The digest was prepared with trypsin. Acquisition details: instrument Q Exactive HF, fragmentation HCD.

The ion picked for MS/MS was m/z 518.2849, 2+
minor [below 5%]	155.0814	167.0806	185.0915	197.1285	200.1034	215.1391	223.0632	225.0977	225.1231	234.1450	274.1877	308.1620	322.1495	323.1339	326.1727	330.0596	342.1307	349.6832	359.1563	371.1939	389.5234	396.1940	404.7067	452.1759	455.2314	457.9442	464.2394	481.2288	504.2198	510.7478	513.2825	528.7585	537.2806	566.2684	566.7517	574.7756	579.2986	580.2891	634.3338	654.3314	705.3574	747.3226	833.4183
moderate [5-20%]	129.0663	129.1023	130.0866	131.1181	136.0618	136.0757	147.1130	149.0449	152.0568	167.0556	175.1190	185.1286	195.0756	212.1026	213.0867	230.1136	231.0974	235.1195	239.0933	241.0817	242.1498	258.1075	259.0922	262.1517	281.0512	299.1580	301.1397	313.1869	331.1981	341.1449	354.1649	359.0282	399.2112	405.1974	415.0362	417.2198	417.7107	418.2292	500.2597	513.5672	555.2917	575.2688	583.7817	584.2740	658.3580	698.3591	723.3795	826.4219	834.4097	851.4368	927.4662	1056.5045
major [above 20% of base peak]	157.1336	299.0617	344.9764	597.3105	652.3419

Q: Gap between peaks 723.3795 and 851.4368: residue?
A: Taking the difference yields 128.0573, in agreement with glutamine (Q), residue mass 128.0586.

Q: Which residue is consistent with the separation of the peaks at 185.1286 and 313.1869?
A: The gap is 128.0583, which matches glutamine (Q), residue mass 128.0586.

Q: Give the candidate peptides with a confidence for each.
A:
  ALQAPHSPSK (confidence 0.99)

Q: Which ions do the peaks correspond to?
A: {"y1-H2O": 129.1023, "y1-NH3": 130.0866, "y1": 147.1130, "a2": 157.1336, "b2": 185.1286, "y2": 234.1450, "b3": 313.1869, "y3": 331.1981, "y8-H2O++": 417.2198, "y8-NH3++": 417.7107, "y4": 418.2292, "y5-H2O": 537.2806, "y5": 555.2917, "y6-H2O": 634.3338, "y6": 652.3419, "y7": 723.3795, "y8-NH3": 834.4097, "y8": 851.4368}

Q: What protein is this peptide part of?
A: Pre-B-cell leukemia transcription factor-interacting protein 1 (PBXIP1, Q96AQ6), residues 37 to 46.